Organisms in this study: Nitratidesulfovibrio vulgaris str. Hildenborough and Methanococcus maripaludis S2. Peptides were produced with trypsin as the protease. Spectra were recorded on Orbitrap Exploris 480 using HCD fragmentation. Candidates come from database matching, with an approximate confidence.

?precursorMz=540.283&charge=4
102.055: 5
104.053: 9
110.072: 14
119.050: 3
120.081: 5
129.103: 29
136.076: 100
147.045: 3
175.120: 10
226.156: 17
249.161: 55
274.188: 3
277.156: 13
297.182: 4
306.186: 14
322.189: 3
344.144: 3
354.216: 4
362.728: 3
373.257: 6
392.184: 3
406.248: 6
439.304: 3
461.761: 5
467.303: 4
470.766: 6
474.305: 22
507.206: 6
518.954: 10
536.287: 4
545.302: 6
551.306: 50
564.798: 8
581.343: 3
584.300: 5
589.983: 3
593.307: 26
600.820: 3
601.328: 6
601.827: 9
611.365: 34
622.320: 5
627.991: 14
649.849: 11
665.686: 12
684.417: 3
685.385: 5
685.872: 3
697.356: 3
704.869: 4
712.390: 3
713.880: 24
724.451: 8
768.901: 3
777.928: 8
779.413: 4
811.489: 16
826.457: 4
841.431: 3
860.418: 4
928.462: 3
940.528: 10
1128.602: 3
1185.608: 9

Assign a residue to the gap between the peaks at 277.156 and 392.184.
That is a gap of 115.028, so it matches aspartate (D) (residue mass 115.027).

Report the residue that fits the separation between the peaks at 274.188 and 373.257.
They sit 99.069 apart, and that matches valine (V) (residue mass 99.068).

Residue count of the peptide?
Peptide length = 20 residues.

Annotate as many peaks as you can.
y1+ at 175.12; y2+ at 274.19; y3+ at 373.26; y4+ at 474.31; y5+ at 611.37; y5++ at 306.19; y6+ at 724.45; y6++ at 362.73; y7+ at 811.49; y7++ at 406.25; y8+ at 940.53; y8++ at 470.77; y9++ at 536.29; y10++ at 564.80; y11+ at 1185.61; y11++ at 593.31; y12++ at 649.85; y14++ at 713.88; y15++ at 777.93; y15+++ at 518.95; y16++ at 826.46; y16+++ at 551.31; y18+++ at 627.99; y19+++ at 665.69; b2+ at 277.16; b3+ at 392.18; b4+ at 507.21; b8+ at 860.42; y5-H2O++ at 297.18; y6-NH3++ at 354.22; y8-H2O++ at 461.76; y11-H2O++ at 584.30; y14-H2O++ at 704.87; a2+ at 249.16; internal PK at 226.16; internal LDD at 344.14; internal PKGAL at 467.30; imm(E) at 102.06; imm(M) at 104.05; imm(H) at 110.07; imm(Y) at 136.08

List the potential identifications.
YLDDPKGALGGMESIHTVVR (confidence 0.99)

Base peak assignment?
The ion imm(Y) gives the peak at m/z 136.076; it corresponds to the immonium ion of tyrosine.

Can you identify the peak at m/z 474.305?
For m/z 474.305, the assignment is y4+: the last 4 residues (TVVR), charge 1+.

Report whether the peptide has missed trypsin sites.
1; cleavage was missed after K6.